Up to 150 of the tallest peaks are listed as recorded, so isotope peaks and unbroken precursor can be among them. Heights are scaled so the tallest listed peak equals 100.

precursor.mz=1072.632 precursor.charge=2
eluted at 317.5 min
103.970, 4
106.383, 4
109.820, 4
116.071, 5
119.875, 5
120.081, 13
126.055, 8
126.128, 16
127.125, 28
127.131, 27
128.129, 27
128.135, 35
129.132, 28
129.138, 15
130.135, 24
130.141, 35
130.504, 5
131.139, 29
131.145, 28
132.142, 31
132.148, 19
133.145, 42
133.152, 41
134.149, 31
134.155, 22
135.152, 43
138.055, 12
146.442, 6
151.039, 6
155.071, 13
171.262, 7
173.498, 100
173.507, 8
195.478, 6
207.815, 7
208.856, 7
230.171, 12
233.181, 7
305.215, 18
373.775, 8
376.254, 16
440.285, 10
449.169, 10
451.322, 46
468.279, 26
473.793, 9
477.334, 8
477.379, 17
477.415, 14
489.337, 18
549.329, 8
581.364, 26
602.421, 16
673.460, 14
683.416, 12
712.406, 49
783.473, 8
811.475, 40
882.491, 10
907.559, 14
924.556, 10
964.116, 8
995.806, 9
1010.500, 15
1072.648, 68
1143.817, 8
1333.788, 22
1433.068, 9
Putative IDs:
#1 (tmtpro)-YLMVPALQGALTMK(tmtpro)	99%
Mods: a TMTpro tag on the N-terminus and a TMTpro tag on K14
From protein: Immunoglobulin-binding protein 1 (Igbp1, Q61249)
Position in protein: 79-92
Species: Mus musculus
Peak assignments:
126.128	reporter ion
127.125	reporter ion
127.131	reporter ion
128.129	reporter ion
128.135	reporter ion
129.132	reporter ion
129.138	reporter ion
130.135	reporter ion
130.141	reporter ion
131.139	reporter ion
131.145	reporter ion
132.142	reporter ion
132.148	reporter ion
133.145	reporter ion
133.152	reporter ion
134.149	reporter ion
134.155	reporter ion
135.152	reporter ion
305.215	cleaved tag
440.285	a1
451.322	y1
468.279	b1
581.364	b2
683.416	y3
712.406	b3
811.475	b4
924.556	y6
1333.788	y10

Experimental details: Sample source (organism): Mus musculus. The digesting enzyme was trypsin. The spectra come from Orbitrap Fusion, and fragmentation was by HCD.